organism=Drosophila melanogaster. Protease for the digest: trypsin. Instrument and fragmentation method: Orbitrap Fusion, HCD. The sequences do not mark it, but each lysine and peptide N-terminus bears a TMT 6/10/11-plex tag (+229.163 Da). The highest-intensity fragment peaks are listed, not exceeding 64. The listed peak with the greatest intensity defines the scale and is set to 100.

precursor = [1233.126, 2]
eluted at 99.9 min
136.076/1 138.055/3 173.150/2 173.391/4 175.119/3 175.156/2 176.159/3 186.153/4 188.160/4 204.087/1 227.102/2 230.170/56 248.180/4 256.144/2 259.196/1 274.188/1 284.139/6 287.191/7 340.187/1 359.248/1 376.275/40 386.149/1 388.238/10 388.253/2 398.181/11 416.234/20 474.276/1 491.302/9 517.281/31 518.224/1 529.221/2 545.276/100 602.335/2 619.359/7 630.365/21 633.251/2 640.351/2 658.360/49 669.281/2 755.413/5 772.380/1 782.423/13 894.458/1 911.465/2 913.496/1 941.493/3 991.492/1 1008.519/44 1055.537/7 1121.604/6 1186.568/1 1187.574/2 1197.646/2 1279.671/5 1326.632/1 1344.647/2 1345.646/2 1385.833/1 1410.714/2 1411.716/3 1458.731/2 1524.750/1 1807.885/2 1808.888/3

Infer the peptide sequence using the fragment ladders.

Precursor m/z 1233.126 at 2+ works out to 2464.237 Da neutral mass.

Reading from the C-terminal end, the y series starts at water plus a proton (19.018):
y1 376.275: +357.257 = K(+229.16)
y2 491.302: +115.027 = D
y3 619.359: +128.057 = Q
y4 782.423: +163.064 = Y
y5 911.465: +129.042 = E
y6 1008.519: +97.054 = P
y7 1121.604: +113.085 = L/I
y9 1279.671: +158.067 = a mass that would fit A + S, or G + T
y10 1410.714: +131.043 = M
y11 1524.750: +114.036 = N
y13 1807.885: +283.135 = a mass that would fit P + W
What remains between the final y ion and the whole peptide (MH+)? 657.36 = a gap, left open

Start at 1.007 (a proton) and follow the b series from the N-terminus:
b1 287.191: +286.184 = G with the terminal +229.16
b2 416.234: +129.043 = E
b3 545.276: +129.042 = E
b4 658.360: +113.084 = L/I
b5 755.413: +97.053 = P
b6 941.493: +186.080 = W
b7 1055.537: +114.044 = N
b8 1186.568: +131.031 = M
b10 1344.647: +158.079 = a mass that would fit A + S, or G + T

So far the sequence reads GEELPWNM[158.079]LPEYQDK, with masses in place of the unread parts. L is written for L/I.

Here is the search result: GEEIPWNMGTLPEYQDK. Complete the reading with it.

158.079: GT, 158.069 by calculation
Whole peptide: calculated 2464.235 Da, measured 2464.237.

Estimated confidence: 99%
Identified fragments:
mz,ion
136.076,imm. Y
227.102,internal PE
230.170,intact tag
256.144,internal PW-CO
259.196,a1
284.139,internal PW
287.191,b1
340.187,internal EIP
359.248,y1-NH3
376.275,y1
388.238,a2
398.181,internal PWN
416.234,b2
474.276,y2-NH3
491.302,y2
517.281,a3
518.224,internal PEYQ
529.221,internal PWNM
545.276,b3
602.335,y3-NH3
619.359,y3
630.365,a4
633.251,internal PEYQD
658.360,b4
755.413,b5
782.423,y4
911.465,y5
913.496,a6
941.493,b6
991.492,y6-NH3
1008.519,y6
1055.537,b7
1121.604,y7
1186.568,b8
1187.574,b8 13C
1279.671,y9
1326.632,b10-H2O
1344.647,b10
1345.646,b10 13C
1410.714,y10
1524.750,y11
1807.885,y13
1808.888,y13 13C